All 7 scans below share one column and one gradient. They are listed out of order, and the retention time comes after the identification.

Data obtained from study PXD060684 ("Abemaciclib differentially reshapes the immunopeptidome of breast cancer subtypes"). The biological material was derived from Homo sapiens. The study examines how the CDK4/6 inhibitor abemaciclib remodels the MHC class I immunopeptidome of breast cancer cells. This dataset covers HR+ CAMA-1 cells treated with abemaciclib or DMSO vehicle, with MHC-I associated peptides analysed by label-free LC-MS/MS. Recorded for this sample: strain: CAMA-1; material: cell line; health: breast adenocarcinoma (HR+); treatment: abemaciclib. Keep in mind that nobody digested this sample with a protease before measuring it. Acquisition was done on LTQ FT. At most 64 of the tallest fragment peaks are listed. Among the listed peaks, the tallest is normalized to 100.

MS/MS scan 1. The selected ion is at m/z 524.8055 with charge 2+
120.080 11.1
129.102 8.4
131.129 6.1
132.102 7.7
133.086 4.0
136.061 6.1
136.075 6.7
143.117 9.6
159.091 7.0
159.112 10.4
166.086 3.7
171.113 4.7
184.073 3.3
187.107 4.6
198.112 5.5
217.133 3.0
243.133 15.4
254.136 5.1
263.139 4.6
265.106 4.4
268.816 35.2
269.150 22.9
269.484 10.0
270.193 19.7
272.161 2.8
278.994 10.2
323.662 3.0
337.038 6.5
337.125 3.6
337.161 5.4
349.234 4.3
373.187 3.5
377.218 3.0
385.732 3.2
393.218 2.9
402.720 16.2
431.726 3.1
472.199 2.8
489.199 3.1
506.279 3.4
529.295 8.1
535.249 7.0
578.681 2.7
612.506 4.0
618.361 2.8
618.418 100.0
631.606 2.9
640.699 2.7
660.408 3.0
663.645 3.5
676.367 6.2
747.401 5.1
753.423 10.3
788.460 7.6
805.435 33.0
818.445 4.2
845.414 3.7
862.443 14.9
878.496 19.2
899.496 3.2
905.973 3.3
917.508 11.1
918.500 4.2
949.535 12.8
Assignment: VATKIFQEL
Conf.: 99%
Alternative assignments: none close
Identified fragments:
| m/z | ion |
|---|---|
| 120.08 | imm. F |
| 132.10 | y1 |
| 143.12 | a2 |
| 171.11 | b2 |
| 243.13 | y2-H2O |
| 272.16 | b3 |
| 385.73 | b7-H2O++ |
| 660.41 | b6 |
| 788.46 | b7 |
| 878.50 | y7 |
| 899.50 | b8-H2O |
| 917.51 | b8 |
| 949.54 | y8 |
RT: 80.2 min

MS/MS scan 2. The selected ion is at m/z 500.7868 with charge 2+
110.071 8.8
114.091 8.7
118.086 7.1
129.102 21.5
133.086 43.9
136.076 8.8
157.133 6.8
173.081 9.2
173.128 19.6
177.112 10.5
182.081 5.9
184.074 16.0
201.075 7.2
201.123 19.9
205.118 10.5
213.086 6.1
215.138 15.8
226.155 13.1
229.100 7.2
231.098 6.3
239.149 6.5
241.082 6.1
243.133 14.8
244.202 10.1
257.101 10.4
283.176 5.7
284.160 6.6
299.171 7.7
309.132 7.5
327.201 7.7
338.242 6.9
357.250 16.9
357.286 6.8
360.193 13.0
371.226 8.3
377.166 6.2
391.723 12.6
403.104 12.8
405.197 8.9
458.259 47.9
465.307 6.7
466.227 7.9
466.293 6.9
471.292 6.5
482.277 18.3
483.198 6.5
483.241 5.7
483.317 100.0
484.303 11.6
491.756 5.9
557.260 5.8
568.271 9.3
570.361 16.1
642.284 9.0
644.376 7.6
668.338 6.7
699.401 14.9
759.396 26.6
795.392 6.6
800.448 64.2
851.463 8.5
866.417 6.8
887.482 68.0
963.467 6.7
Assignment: ISTEVNPKL
Conf.: 99%
Alternative assignments: none close
Identified fragments:
| m/z | ion |
|---|---|
| 114.09 | y1-H2O |
| 173.13 | a2 |
| 201.12 | b2 |
| 284.16 | b3-H2O |
| 357.25 | y3 |
| 391.72 | y7-H2O++ |
| 471.29 | y4 |
| 570.36 | y5 |
| 699.40 | y6 |
| 800.45 | y7 |
| 851.46 | b8-H2O |
| 887.48 | y8 |
RT: 49.9 min

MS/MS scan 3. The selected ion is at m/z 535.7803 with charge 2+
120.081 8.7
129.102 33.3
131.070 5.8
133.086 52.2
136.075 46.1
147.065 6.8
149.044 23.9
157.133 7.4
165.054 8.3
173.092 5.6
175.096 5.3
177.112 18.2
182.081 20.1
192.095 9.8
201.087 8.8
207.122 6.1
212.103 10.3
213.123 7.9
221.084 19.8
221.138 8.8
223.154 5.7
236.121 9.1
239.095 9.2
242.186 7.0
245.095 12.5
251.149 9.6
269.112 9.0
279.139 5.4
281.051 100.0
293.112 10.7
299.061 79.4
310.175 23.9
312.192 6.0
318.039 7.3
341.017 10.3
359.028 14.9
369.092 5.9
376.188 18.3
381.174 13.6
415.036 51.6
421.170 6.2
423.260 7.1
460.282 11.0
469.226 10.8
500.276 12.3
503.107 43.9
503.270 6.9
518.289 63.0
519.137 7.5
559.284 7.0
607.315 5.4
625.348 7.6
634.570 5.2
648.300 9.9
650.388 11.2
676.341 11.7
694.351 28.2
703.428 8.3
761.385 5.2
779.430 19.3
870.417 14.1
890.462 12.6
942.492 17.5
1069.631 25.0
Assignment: GAYEQVIKY
Conf.: 99%
Alternative assignments: none close
Identified fragments:
| m/z | ion |
|---|---|
| 136.08 | imm. Y |
| 182.08 | y1 |
| 310.18 | y2 |
| 421.17 | b4 |
| 423.26 | y3 |
| 648.30 | b6 |
| 650.39 | y5 |
| 761.39 | b7 |
| 779.43 | y6 |
| 942.49 | y7 |
RT: 60.9 min

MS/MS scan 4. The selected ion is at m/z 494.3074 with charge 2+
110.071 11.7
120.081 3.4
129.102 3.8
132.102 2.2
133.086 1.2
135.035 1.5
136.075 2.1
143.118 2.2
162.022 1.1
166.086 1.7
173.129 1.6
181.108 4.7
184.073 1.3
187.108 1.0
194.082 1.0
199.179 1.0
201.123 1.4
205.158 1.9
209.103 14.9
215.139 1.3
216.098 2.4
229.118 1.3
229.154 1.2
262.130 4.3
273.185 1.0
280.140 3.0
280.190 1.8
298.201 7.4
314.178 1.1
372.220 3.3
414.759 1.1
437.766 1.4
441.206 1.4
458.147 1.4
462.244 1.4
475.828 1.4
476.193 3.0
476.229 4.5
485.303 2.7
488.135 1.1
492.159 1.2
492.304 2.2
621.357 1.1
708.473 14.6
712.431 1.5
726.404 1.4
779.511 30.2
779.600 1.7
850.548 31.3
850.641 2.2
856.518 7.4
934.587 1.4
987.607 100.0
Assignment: HAAPRPLLL
Conf.: 98%
Alternative assignments: none close
Identified fragments:
| m/z | ion |
|---|---|
| 110.07 | imm. H |
| 132.10 | y1 |
| 181.11 | a2 |
| 209.10 | b2 |
| 262.13 | b3-H2O |
| 280.14 | b3 |
| 372.22 | b7++ |
| 485.30 | precursor-H2O++ |
| 708.47 | y6 |
| 726.40 | b7-NH3 |
| 779.51 | y7 |
| 850.55 | y8 |
| 856.52 | b8 |
| 987.61 | precursor |
RT: 56.3 min

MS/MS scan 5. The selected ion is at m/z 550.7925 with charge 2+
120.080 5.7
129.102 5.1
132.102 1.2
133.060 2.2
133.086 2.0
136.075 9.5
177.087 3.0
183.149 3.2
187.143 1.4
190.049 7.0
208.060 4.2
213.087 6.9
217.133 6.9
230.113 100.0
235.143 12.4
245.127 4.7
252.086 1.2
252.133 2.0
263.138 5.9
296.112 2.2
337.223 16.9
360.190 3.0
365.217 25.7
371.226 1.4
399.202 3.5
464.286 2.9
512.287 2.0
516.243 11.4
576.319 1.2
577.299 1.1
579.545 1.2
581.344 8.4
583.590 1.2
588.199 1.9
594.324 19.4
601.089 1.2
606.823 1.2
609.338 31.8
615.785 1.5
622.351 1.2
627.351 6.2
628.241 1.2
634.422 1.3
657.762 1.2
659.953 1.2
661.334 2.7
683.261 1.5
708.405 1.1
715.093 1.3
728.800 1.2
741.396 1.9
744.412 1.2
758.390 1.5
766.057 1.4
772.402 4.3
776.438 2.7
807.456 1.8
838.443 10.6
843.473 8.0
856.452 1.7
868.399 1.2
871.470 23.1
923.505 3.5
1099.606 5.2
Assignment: VYPFPGPIPN
Conf.: 99%
Alternative assignments: none close
Identified fragments:
| m/z | ion |
|---|---|
| 120.08 | imm. F |
| 133.06 | y1 |
| 136.08 | imm. Y |
| 213.09 | y2-NH3 |
| 230.11 | y2 |
| 235.14 | a2 |
| 245.13 | b2-H2O |
| 252.13 | internal-PGP |
| 263.14 | b2 |
| 360.19 | b3 |
| 365.22 | internal-PGPI |
| 399.20 | internal-PFPG |
| 577.30 | y6-NH3 |
| 594.32 | y6 |
| 609.34 | internal-PFPGPI |
| 661.33 | b6 |
| 741.40 | y7 |
| 758.39 | b7 |
| 838.44 | y8 |
| 843.47 | a8 |
| 871.47 | b8 |
RT: 94.9 min

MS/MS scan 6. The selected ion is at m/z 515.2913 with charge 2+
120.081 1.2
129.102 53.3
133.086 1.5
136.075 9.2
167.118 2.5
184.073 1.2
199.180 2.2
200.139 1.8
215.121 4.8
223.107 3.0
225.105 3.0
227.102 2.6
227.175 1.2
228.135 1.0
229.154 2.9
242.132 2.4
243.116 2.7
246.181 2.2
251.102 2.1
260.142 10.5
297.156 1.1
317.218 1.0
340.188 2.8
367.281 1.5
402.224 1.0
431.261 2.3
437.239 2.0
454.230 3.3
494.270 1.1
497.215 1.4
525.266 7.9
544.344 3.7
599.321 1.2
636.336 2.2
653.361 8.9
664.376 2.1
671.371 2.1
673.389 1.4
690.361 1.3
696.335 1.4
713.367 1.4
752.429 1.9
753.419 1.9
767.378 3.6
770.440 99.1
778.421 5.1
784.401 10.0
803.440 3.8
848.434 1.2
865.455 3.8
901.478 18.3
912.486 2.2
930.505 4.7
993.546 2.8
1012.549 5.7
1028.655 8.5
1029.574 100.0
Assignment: KMPEINAKV
Conf.: 99%
Alternative assignments: none close
Identified fragments:
| m/z | ion |
|---|---|
| 229.15 | y2-NH3 |
| 242.13 | b2-H2O |
| 243.12 | b2-NH3 |
| 246.18 | y2 |
| 260.14 | b2 |
| 317.22 | y3 |
| 340.19 | internal-PEI |
| 431.26 | y4 |
| 454.23 | internal-PEIN |
| 525.27 | internal-PEINA |
| 544.34 | y5 |
| 599.32 | b5 |
| 653.36 | internal-PEINAK |
| 673.39 | y6 |
| 696.34 | b6-NH3 |
| 713.37 | b6 |
| 752.43 | y7-H2O |
| 753.42 | y7-NH3 |
| 767.38 | b7-NH3 |
| 770.44 | y7 |
| 784.40 | b7 |
| 901.48 | y8 |
| 1029.57 | precursor |
RT: 46.4 min

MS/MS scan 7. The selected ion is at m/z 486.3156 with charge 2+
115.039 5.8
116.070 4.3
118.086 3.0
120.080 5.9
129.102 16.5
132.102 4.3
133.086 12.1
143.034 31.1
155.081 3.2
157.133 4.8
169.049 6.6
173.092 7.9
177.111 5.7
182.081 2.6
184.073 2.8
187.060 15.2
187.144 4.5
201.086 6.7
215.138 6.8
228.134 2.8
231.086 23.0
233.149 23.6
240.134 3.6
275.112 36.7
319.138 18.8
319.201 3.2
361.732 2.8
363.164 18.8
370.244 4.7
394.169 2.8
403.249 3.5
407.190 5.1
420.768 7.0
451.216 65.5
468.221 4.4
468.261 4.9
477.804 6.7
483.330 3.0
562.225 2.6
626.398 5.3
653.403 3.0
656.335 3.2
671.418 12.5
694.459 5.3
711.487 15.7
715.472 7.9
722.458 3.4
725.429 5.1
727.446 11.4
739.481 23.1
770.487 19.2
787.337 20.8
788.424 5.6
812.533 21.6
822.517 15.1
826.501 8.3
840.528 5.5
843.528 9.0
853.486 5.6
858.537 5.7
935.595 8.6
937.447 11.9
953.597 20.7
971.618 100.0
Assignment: KQKAGLLTL
Conf.: 98%
Alternative assignments: none close
Identified fragments:
| m/z | ion |
|---|---|
| 132.10 | y1 |
| 215.14 | y2-H2O |
| 233.15 | y2 |
| 240.13 | b2-NH3 |
| 361.73 | b7-NH3++ |
| 370.24 | b7++ |
| 420.77 | b8++ |
| 477.80 | precursor-NH3++ |
| 626.40 | b6 |
| 711.49 | a7 |
| 715.47 | y7 |
| 722.46 | b7-NH3 |
| 739.48 | b7 |
| 812.53 | a8 |
| 822.52 | b8-H2O |
| 826.50 | y8-NH3 |
| 840.53 | b8 |
| 843.53 | y8 |
| 971.62 | precursor |
Probable second peptide in the scan: AEVGRVLQV [z=2] - y1 118.09, b2 201.09, y6 671.42, b7 725.43, y7 770.49, b8 853.49
RT: 58.1 min